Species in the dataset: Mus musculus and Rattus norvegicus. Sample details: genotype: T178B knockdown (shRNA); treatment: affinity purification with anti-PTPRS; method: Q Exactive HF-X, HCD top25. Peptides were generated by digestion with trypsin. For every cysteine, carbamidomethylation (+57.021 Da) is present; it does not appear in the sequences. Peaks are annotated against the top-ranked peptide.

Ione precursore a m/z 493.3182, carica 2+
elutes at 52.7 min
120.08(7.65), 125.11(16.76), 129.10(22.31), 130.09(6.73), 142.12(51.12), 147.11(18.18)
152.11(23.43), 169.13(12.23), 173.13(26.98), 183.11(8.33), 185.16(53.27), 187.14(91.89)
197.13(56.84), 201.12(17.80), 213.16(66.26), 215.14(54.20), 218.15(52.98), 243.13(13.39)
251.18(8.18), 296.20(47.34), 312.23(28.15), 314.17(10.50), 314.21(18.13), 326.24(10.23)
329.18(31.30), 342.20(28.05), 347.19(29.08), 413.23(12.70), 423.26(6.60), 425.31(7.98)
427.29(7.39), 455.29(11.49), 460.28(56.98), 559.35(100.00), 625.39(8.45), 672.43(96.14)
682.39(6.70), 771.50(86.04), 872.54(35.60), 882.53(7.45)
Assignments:
ion	m/z
y_1-H2O	129.10
y_1-NH3	130.09
y_1	147.11
int(VI-CO)	185.16
a_2	187.14
b_2-H2O	197.13
y_2-NH3	201.12
int(VI)	213.16
b_2	215.14
y_2	218.15
int(LE)	243.13
b_3-H2O	296.20
int(VIV)	312.23
int(LEA)	314.17
b_3	314.21
int(IVL)	326.24
y_3-H2O	329.18
int(VLE)	342.20
y_3	347.19
int(VIVL)	425.31
b_4	427.29
int(IVLE)	455.29
y_4	460.28
y_5	559.35
y_6	672.43
y_7	771.50
y_8	872.54
Call: LTVIVLEAK
P(correct): 99%
Modifications: none | Precursor error: -0.1 ppm | Explained intensity: 84% | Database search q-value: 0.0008 | Order taken from the database: none